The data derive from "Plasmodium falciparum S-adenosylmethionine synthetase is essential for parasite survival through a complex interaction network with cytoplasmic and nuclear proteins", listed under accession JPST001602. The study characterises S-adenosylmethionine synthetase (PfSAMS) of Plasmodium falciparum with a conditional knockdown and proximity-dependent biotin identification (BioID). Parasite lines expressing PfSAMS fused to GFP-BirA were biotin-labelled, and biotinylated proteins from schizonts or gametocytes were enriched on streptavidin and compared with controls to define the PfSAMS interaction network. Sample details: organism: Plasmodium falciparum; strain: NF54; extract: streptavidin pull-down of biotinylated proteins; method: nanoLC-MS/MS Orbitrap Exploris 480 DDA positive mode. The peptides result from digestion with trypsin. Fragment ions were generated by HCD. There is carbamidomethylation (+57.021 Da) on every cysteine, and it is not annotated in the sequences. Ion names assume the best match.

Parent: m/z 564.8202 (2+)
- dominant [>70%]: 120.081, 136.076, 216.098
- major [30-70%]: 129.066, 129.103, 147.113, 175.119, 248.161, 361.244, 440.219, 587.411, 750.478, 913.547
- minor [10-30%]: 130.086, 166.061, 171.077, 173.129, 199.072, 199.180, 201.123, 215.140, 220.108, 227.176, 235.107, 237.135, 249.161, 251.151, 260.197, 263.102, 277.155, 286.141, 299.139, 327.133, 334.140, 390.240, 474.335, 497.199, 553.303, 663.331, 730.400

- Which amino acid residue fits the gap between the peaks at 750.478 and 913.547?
  Delta = 163.069; match: tyrosine (Y) (residue mass 163.063).

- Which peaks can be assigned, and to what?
  y1 +K at 147.113; y2 +T at 248.161; y3 +L at 361.244; y4 +I at 474.335; y5 +L at 587.411; y6 +Y at 750.478; y7 +Y at 913.547; b2 +TN at 216.098; y1-H2O at 129.103; y1-NH3 at 130.086; b2-NH3 at 199.072; int. LI-CO at 199.180; int. LT at 215.140; int. LI at 227.176; int. YL-CO at 249.161; int. YL at 277.155; int. YY-CO at 299.139; int. YY at 327.133; int. YLI at 390.240; int. YYL at 440.219; int. YYLI at 553.303; Y immonium at 136.076

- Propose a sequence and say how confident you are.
  TNYYLILTK
ID confidence: 99%

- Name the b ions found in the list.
  b2.

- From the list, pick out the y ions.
  y1, y2, y3, y4, y5, y6 and y7.

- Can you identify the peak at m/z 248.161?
  The ion y2 accounts for m/z 248.161: the last 2 residues (TK), charge 1+.

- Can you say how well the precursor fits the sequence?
  The expected m/z is 564.8186, making the error +2.8 ppm.